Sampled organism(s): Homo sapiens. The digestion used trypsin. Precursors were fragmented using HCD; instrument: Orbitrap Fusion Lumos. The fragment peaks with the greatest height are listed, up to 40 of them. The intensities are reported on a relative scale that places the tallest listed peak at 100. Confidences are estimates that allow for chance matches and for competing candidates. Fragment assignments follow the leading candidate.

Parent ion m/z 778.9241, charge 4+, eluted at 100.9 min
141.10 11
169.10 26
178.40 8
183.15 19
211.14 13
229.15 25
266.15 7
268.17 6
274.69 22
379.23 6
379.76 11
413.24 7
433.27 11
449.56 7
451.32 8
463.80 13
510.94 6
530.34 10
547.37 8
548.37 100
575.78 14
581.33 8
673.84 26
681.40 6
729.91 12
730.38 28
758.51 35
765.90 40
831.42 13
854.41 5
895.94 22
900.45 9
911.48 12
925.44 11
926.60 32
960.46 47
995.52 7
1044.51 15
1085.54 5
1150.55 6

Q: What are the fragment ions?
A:
* 141.10 = int. AP-CO
* 169.10 = int. AP
* 183.15 = int. PL-CO
* 211.14 = int. PL
* 266.15 = int. PAP
* 268.17 = int. PAV
* 274.69 = y2++
* 379.23 = int. PAPL
* 379.76 = y4++
* 451.32 = y1+
* 463.80 = y6++
* 530.34 = b2-H3PO4+
* 548.37 = y2+
* 575.78 = b7++
* 673.84 = b9++
* 681.40 = b10-H3PO4++
* 730.38 = b10++
* 758.51 = y4+
* 765.90 = b11++
* 831.42 = b12++
* 854.41 = b4+
* 895.94 = b13++
* 911.48 = b14-H3PO4++
* 925.44 = b5+
* 926.60 = y6+
* 960.46 = b14++
* 995.52 = b16-H3PO4++
* 1044.51 = b16++
* 1085.54 = b17-NH3++
* 1150.55 = b7+

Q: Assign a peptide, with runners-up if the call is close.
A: (+304.21)-RS(+79.97)PEAPQPVIAMEEPAVPAPLPK(+304.21)
Reliability: very strong, 99%

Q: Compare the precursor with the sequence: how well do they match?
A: That is an error of -0.5 ppm, since the calculated m/z is 778.9245.

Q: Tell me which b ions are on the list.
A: b4, b5, b7, b9, b10, b11, b12, b13, b14 and b16.

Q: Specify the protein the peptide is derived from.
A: Hematopoietic lineage cell-specific protein (HCLS1, P14317), residues 274 to 296.

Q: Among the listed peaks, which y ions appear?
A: y1, y2, y4 and y6.